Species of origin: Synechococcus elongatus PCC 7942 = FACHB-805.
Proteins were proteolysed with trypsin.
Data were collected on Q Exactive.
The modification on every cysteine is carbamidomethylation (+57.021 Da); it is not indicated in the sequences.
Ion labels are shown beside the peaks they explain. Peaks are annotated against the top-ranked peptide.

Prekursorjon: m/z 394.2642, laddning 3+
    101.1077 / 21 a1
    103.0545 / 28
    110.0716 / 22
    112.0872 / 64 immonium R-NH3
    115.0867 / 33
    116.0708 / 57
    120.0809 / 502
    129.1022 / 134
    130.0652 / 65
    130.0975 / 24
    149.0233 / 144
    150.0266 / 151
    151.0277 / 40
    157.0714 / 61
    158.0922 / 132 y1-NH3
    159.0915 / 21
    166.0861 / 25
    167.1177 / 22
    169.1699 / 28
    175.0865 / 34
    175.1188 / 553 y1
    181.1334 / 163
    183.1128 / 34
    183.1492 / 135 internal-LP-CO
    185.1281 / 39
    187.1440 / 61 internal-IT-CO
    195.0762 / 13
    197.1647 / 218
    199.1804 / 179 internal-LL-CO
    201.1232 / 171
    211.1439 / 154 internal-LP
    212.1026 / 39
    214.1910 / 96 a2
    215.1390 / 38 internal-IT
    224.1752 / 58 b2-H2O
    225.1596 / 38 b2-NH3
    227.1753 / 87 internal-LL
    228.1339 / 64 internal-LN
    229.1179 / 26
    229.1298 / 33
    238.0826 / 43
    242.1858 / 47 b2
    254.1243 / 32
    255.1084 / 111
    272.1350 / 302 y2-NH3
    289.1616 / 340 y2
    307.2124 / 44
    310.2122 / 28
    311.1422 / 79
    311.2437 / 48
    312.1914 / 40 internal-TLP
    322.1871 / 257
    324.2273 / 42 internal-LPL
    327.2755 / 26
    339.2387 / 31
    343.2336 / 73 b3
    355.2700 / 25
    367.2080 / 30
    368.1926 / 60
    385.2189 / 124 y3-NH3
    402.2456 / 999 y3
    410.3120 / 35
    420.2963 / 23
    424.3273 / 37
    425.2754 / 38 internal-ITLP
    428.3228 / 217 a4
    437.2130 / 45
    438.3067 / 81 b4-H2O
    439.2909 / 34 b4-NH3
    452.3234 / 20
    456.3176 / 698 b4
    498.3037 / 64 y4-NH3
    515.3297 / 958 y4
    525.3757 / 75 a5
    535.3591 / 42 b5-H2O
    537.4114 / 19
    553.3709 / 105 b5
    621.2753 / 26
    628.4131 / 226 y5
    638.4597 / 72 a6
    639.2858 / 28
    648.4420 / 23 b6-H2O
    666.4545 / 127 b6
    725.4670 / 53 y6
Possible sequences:
1. KITLPLLLNR (99%)
PTMs: none | Formula: C55H101N15O13 | Theoretical neutral mass: 1179.7703 Da | Mass error: +0.4 ppm | Matched intensity: 67% | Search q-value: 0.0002 | Protein: DUF2996 domain-containing protein (Synpcc7942_1908, Q31LY1) | Location: 121-130 | Observed mass: 1179.771 Da | Order not fixed by the main ion series: K1-I2